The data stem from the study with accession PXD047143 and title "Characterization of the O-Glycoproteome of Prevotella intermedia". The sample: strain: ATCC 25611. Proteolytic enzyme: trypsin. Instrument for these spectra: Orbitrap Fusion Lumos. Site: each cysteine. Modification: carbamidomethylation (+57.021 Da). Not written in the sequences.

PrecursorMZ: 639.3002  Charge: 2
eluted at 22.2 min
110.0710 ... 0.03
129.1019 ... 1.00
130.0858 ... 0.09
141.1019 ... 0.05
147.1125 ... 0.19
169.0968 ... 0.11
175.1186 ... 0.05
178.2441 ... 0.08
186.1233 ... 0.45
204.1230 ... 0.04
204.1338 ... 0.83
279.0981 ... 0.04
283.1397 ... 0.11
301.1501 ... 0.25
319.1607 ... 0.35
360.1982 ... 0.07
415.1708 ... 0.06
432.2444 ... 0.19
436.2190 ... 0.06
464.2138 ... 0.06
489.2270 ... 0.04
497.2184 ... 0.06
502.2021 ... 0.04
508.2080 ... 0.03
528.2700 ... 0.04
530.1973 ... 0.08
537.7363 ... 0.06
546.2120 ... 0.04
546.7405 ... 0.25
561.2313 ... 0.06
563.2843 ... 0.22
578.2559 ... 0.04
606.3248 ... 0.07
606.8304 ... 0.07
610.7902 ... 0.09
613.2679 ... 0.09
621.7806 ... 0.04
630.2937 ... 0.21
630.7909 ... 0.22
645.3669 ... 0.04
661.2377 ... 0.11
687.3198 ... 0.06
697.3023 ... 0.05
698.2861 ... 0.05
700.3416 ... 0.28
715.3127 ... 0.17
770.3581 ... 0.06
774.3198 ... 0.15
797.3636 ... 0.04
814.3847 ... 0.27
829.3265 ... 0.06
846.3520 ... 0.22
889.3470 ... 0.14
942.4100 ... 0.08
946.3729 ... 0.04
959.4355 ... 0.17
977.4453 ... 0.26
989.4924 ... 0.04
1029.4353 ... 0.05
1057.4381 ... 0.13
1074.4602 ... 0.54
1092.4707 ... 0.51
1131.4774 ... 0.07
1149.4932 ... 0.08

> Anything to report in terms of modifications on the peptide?
No, there is none to report.

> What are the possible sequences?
{"GKDYNHMLDGK": 0.99}

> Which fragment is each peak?
110.0710 H immonium; 129.1019 y1-H2O; 130.0858 y1-NH3; 147.1125 y1; 169.0968 b2-NH3; 186.1233 b2; 204.1338 y2; 279.0981 int(DY); 283.1397 b3-H2O; 301.1501 b3; 319.1607 y3; 415.1708 b7-NH3++; 432.2444 y4; 436.2190 a4; 464.2138 b4; 489.2270 y8++; 497.2184 int(HMLD); 530.1973 int(DYNH); 537.7363 b9++; 546.2120 int(YNHM); 546.7405 y9++; 561.2313 b5-NH3; 563.2843 y5; 578.2559 b5; 610.7902 y10++; 630.2937 parent-H2O++; 630.7909 parent-NH3++; 687.3198 a6; 697.3023 b6-H2O; 698.2861 b6-NH3; 700.3416 y6; 715.3127 b6; 797.3636 y7-NH3; 814.3847 y7; 829.3265 b7-NH3; 846.3520 b7; 942.4100 b8-NH3; 959.4355 b8; 977.4453 y8; 1057.4381 b9-NH3; 1074.4602 b9; 1092.4707 y9; 1131.4774 b10

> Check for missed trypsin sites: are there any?
Yes: after K2 (1 in all).

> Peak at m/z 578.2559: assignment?
Ion b5 is the peak at m/z 578.2559: the first 5 residues (GKDYN), charge 1+.

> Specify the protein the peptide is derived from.
Tricorn protease homolog (CUB97_03705, A0A2M8M8C2), residues 821 to 831; the same sequence is also encoded elsewhere (other genes: 13).

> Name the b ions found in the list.
b2, b3, b4, b5, b6, b7, b8, b9 and b10.